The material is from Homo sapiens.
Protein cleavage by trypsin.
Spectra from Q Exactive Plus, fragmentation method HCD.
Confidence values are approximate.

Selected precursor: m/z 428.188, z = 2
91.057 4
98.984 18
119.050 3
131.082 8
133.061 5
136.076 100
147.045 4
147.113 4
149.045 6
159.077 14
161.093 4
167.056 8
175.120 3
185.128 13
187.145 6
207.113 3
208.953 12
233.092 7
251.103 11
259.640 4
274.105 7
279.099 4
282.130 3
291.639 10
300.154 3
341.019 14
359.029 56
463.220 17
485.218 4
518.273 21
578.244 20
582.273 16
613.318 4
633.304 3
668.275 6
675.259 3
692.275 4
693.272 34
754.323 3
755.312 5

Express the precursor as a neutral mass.
The calculation (m/z − 1.00728) × 2 returns 854.361 Da.

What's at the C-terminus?
R (arginine).

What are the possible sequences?
TGDPYM[Oxidation]R
Confidence in the match: 95%

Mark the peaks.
{"a2+": 131.082, "immonium Y": 136.076, "b2+": 159.077, "y1+": 175.120, "y4-CH4SO++": 259.640, "b3+": 274.105, "y4++": 291.639, "y3+": 485.218, "y4-CH4SO+": 518.273, "y4+": 582.273, "y5-CH4SO+": 633.304, "y6+": 754.323}

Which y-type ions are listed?
y1, y3, y4 and y6.